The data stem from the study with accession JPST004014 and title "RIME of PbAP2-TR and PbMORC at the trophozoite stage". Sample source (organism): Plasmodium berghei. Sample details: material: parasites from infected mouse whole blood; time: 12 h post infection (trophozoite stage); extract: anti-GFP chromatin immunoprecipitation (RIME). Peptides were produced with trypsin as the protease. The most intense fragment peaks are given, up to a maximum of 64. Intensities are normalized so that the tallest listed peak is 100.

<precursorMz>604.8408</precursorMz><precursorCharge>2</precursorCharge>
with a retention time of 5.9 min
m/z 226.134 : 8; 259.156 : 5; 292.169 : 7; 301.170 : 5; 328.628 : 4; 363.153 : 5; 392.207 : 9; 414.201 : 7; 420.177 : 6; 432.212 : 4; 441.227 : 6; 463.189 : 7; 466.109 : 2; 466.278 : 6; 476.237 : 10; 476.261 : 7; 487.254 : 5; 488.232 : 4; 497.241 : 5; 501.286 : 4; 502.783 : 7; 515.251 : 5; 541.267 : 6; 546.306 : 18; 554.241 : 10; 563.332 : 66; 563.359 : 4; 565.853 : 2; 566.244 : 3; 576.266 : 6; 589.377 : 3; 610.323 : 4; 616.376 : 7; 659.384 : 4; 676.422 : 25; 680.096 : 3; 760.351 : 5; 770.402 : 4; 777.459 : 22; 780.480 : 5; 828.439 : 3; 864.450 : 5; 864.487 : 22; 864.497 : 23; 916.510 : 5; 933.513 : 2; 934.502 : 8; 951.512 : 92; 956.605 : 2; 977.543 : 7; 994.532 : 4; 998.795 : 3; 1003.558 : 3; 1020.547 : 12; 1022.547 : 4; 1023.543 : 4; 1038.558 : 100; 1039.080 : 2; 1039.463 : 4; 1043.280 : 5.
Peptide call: GISSSTIPYKR [secure, 99%]
Theoretical neutral mass: 1207.6561 Da; Matched intensity: 64%; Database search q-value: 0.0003; From protein: 40S ribosomal protein S15, putative (RPS15, A0A0Y9XZX3); Taxon: Plasmodium berghei; Precursor neutral mass: 1207.667 Da; Order taken from the database: G1-I2, Y9-R11
Ions assigned: 466.28 y3 +YKR | 563.33 y4 +P | 676.42 y5 +I | 777.46 y6 +T | 864.50 y7 +S | 951.51 y8 +S | 476.26 y8++ | 1038.56 y9 +S | 432.21 b5 | 546.31 y4-NH3 | 659.38 y5-NH3 | 933.51 y8-H2O | 934.50 y8-NH3 | 1020.55 y9-H2O | 414.20 b5-H2O | 515.25 b6-H2O | 363.15 int(SSST)